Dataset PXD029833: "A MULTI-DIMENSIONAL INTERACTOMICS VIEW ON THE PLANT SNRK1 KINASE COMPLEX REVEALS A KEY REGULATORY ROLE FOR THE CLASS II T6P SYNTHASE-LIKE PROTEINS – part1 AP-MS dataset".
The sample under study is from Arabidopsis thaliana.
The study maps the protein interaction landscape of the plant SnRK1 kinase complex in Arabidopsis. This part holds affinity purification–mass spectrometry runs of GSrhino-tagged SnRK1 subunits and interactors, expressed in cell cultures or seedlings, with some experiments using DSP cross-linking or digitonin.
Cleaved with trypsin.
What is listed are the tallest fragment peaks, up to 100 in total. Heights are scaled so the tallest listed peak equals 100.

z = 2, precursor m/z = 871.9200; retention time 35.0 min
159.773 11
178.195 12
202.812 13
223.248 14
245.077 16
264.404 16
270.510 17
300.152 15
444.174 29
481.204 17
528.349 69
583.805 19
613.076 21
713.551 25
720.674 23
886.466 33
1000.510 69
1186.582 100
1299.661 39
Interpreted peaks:
245.077,int(ED)
444.174,b5
528.349,y5
886.466,y8
1000.510,y9
1186.582,y10
1299.661,y11
Proposed sequence: AGAEDLWNENDGPVKK - good
Mods: none
Molecular formula: C75H115N21O27
Theoretical neutral mass: 1741.8271 Da
Error: -1.0 ppm
Share of listed intensity explained: 63%
Bond coverage: 5 of 15
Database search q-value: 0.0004